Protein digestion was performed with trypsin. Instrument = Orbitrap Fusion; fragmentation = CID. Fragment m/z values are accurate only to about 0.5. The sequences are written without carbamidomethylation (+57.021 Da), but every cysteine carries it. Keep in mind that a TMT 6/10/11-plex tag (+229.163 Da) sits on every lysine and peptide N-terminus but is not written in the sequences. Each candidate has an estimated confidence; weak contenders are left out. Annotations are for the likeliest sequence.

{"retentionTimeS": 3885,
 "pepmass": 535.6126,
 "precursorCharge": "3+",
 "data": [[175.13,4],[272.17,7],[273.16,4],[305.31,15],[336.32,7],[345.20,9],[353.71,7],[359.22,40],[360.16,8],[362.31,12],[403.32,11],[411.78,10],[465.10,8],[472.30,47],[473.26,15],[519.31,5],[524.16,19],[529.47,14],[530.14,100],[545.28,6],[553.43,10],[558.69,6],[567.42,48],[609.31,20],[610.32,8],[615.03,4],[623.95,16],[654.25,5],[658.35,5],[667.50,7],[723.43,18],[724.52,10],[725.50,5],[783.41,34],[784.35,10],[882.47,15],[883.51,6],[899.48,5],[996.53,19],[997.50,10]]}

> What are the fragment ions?
y1 +R = 175.13, y2 +P = 272.17, y3 +S = 359.22, y4 +L = 472.30, y5 +H = 609.31, y5 2+ = 305.31, y6 +N = 723.43, y6 2+ = 362.31, y7 2+ +V = 411.78, b4 = 654.25, b5 +E = 783.41, b6 +V = 882.47, b7 +N = 996.53, b9 2+ +HL = 623.95, b10 2+ +S = 667.50, b9-H2O 2+ = 615.03, b10-H2O 2+ = 658.35, b8 2+ or b3 = 567.42, y3 iso1 = 360.16, y4 iso1 = 473.26, y5 iso1 = 610.32, y6 iso1 = 724.52, b5 iso1 = 784.35, b6 iso1 = 883.51, b7 iso1 = 997.50

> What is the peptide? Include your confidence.
YSSSEVNHLSPR
Match probability: 99%